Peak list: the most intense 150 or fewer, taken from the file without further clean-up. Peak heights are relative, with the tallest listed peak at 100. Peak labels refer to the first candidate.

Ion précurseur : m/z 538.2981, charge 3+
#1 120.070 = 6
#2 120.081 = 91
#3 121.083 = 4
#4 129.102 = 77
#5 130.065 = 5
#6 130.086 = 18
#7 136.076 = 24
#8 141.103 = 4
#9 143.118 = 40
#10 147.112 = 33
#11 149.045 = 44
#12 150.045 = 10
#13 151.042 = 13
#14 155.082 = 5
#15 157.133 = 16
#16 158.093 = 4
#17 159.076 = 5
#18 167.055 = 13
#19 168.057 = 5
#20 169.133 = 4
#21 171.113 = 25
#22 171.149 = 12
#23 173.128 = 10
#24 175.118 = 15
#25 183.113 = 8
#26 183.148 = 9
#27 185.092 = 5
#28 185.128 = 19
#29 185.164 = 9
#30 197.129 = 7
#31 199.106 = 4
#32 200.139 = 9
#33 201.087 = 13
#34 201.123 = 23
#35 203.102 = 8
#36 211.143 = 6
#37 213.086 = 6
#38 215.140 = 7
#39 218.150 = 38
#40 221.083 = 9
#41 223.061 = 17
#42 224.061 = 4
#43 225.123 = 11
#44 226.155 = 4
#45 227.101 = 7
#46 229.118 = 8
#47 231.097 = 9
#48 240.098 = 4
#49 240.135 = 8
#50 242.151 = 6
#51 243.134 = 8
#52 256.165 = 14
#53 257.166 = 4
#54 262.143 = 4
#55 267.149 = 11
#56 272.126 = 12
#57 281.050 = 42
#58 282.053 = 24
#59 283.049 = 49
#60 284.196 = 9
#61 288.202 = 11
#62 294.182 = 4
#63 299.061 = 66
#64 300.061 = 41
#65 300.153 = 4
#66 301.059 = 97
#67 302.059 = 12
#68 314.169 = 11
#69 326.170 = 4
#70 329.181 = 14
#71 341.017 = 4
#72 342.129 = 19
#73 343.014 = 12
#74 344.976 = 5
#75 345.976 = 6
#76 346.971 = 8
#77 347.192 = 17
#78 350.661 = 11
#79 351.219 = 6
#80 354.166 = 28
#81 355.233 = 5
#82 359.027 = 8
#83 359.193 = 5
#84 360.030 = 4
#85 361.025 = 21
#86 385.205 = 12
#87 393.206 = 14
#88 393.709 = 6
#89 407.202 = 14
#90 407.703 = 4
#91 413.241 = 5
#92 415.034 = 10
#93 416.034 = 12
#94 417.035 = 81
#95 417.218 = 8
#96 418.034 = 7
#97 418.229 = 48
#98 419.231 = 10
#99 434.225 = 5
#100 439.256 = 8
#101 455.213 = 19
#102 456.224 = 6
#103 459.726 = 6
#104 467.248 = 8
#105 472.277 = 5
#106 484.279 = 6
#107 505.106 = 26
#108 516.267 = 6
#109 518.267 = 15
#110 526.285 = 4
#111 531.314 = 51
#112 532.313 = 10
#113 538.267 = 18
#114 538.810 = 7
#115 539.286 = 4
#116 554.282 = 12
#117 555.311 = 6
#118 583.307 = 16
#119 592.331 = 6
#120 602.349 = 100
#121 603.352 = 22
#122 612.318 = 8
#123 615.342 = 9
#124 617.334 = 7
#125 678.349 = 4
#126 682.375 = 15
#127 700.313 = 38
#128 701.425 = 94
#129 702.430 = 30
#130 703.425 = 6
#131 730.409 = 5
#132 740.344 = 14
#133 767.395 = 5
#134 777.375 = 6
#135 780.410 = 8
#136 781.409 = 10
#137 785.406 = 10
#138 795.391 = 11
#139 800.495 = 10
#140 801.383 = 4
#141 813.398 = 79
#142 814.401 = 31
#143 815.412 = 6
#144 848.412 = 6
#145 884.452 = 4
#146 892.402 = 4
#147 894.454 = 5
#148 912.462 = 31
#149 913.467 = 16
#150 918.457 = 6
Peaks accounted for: y1-H2O (129.102), y1-NH3 (130.086), y1 (147.112), y2-H2O (200.139), y2-NH3 (201.123), a2 (203.102), b2-H2O (213.086), y2 (218.150), b2 (231.097), internal ALA (256.165), internal ALA isotope (257.166), internal AEA (272.126), internal VAL (284.196), internal LAE (314.169), y3-H2O (329.181), internal PED (342.129), y3 (347.192), b6++ (350.661), internal VALA (355.233), b3 (359.193), internal ALAE (385.205), b7++ (407.202), b7++ isotope (407.703), y4 (418.229), y4 isotope (419.231), internal PEDL (455.213), y5 (531.314), y5 isotope (532.313), internal PEDLV (554.282), y6 (602.349), y6 isotope (603.352), b6 (700.313), y7 (701.425), y7 isotope (702.430), a7 (785.406), b7-H2O (795.391), b7 (813.398), b7 isotope (814.401), b7 2nd isotope (815.412), b8-H2O (894.454), b8 (912.462), b8 isotope (913.467)
Putative peptide: TEKPEDLVVALAEAK
Estimated probability: 99%
Formula: C71H121N17O25 | Calculated monoisotopic mass: 1611.8720 Da | Precursor error: +0.3 ppm | Bond coverage: 11 of 14 | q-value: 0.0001

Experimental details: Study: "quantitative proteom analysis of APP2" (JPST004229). Species: Arabidopsis thaliana. Digestion protease: trypsin. The fragmentation method was HCD, and the measurements were made on Orbitrap Exploris 480.